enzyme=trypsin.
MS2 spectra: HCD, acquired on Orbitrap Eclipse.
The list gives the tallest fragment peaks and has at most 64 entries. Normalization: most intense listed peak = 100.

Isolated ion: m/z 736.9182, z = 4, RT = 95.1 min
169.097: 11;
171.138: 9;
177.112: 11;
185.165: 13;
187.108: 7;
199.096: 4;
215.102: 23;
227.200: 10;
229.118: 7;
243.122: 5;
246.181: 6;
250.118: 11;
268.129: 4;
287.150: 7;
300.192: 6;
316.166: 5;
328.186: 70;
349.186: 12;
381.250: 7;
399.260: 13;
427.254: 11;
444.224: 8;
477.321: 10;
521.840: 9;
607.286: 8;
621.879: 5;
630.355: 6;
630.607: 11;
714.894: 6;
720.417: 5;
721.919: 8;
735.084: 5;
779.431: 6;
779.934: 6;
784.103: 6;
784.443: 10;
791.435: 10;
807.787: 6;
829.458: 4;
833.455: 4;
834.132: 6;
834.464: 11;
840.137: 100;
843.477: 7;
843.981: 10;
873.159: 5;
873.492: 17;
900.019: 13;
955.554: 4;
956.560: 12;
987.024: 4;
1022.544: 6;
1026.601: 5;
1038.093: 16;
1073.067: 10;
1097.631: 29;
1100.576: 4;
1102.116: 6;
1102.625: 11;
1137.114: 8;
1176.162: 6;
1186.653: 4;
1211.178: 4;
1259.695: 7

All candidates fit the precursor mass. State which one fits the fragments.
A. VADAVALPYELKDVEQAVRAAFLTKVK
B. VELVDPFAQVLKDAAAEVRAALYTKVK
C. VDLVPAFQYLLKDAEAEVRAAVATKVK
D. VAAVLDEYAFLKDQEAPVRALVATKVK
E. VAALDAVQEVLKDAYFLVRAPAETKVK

Answer: C, VDLVPAFQYLLKDAEAEVRAAVATKVK. b and y ions that find a matching peak: 1 for A, 3 for B, 20 for C, 1 for D and 2 for E.

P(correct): 99%
Fragment annotation:
169.097	int(PA)
187.108	a2
215.102	b2
229.118	int(DL)
246.181	y2
300.192	a3
316.166	int(PAF)
328.186	b3
381.250	int(LVPA)
399.260	a4
427.254	b4
444.224	int(PAFQ)
521.840	y10^2
607.286	int(PAFQY)
621.879	y12^2
721.919	y14^2
735.084	y20^3
779.431	y15^2
779.934	y15^2+i
784.103	y21^3
784.443	y21^3+i
807.787	y22^3
840.137	y23^3
843.477	y16^2
843.981	y16^2+i
873.159	y24^3
900.019	y17^2
956.560	y18^2
1038.093	y19^2
1102.116	y20^2
1102.625	y20^2+i
1211.178	y22^2
1259.695	b11